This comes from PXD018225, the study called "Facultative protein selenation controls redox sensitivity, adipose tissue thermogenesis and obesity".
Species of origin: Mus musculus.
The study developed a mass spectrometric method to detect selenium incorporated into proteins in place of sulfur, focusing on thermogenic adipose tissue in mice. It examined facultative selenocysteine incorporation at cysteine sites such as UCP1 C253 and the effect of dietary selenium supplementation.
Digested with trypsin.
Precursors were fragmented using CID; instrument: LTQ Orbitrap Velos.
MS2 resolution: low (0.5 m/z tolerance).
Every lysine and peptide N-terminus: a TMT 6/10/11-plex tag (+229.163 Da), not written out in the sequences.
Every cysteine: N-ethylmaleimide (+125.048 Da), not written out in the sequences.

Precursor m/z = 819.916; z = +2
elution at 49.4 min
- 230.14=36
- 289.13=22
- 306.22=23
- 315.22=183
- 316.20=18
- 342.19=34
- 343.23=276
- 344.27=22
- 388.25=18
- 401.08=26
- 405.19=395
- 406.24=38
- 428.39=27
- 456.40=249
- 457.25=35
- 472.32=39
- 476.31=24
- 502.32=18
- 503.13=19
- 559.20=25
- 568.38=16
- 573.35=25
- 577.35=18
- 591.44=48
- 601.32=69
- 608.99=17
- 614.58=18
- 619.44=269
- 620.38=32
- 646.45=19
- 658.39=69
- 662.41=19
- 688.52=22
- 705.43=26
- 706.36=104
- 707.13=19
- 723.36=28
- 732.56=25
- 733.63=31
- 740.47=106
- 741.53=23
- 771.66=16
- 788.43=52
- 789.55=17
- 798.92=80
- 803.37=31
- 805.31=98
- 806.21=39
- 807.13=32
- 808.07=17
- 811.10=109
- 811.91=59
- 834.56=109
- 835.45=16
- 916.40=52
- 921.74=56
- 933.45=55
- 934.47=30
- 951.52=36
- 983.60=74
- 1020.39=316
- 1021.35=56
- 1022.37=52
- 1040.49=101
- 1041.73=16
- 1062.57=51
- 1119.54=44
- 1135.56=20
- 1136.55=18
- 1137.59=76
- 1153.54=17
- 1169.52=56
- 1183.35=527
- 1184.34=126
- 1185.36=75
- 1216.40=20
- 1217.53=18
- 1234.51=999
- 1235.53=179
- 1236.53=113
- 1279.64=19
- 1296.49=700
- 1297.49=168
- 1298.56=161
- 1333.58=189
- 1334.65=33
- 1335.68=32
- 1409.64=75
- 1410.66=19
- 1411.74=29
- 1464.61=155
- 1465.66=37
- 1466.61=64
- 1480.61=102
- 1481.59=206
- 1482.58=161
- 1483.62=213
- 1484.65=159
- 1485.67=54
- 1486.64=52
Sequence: ILYSQCGDVMR
Confidence: 99%
Chemical formula: C68[13C]4H116N17[15N]O21S2
Theoretical neutral mass: 1637.8108 Da
Bonds covered: 10 of 10
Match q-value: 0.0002
Protein: Myosin light polypeptide 6 (Myl6, Q60605)
Species: Mus musculus
What each peak is:
306.22: y2
405.19: y3
805.31: y6
933.45: y7
1020.39: y8
1183.35: y9
1296.49: y10
343.23: b1
456.40: b2
619.44: b3
706.36: b4
834.56: b5
1062.57: b6
1119.54: b7
1234.51: b8
1333.58: b9
1464.61: b10
559.20: y5-H2O
916.40: y7-NH3
601.32: b3-H2O
688.52: b4-H2O
315.22: a1
428.39: a2
591.44: a3
811.10: parent-H2O 2+
406.24: y3 13C
457.25: b2 13C
620.38: b3 13C
806.21: y6 13C
835.45: b5 13C
934.47: y7 13C
1021.35: y8 13C
1184.34: y9 13C
1235.53: b8 13C
1297.49: y10 13C
1334.65: b9 13C
1465.66: b10 13C